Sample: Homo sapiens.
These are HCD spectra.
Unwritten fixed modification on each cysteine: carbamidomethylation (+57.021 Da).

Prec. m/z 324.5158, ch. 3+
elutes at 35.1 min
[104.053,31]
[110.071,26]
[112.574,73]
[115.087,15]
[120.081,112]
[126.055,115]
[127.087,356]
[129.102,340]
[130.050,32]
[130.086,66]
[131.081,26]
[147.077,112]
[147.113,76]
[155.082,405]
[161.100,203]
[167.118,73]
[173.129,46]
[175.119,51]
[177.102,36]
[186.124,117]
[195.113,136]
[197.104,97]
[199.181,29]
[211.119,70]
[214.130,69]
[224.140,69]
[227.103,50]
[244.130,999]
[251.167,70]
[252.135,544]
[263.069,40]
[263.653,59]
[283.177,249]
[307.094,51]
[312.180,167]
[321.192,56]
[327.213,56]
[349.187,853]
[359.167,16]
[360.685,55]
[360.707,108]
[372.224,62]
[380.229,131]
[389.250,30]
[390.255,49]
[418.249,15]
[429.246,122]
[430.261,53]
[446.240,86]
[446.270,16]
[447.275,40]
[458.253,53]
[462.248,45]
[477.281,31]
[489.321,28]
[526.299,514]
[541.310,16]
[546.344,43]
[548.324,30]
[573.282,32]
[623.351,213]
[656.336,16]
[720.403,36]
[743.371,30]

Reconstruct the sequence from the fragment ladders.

The precursor sits at m/z 324.5158 with charge 3+, so the neutral mass is 970.526 Da.

The y ions, taken from the C-terminus, build up from water plus a proton (19.018):
y1 147.113: +128.095 = K
y3 372.224: +225.111 = tentatively P + Q, order unknown
y4 429.246: +57.022 = G
y5 526.299: +97.053 = P
y6 623.351: +97.052 = P
y7 720.403: +97.052 = P
What is left from the last y ion to MH+: 251.13 = a gap, not read here

b series (read from the N-terminus; start 1.007, a proton):
b2 155.082: +154.075 = tentatively G + P, order unknown
b3 252.135: +97.053 = P
b4 349.187: +97.052 = P
b5 446.240: +97.053 = P

Together the steps give <154.075>PPPPG<225.111>K, with each open stretch written as its mass.

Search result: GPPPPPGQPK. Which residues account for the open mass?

- GP: calculated 154.074, observed 154.075
- QP: calculated 225.111, observed 225.111
Whole peptide: calculated 970.524 Da, measured 970.526.

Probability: 0.99
Peaks accounted for:
127.09  a2
129.10  y1-H2O
130.09  y1-NH3
147.11  y1
155.08  b2
167.12  int. PP-CO
195.11  int. PP
224.14  a3
252.14  b3
263.65  y5^2
312.18  y6^2
321.19  a4
349.19  b4
360.71  y7^2
372.22  y3
429.25  y4
446.24  b5
526.30  y5
623.35  y6
720.40  y7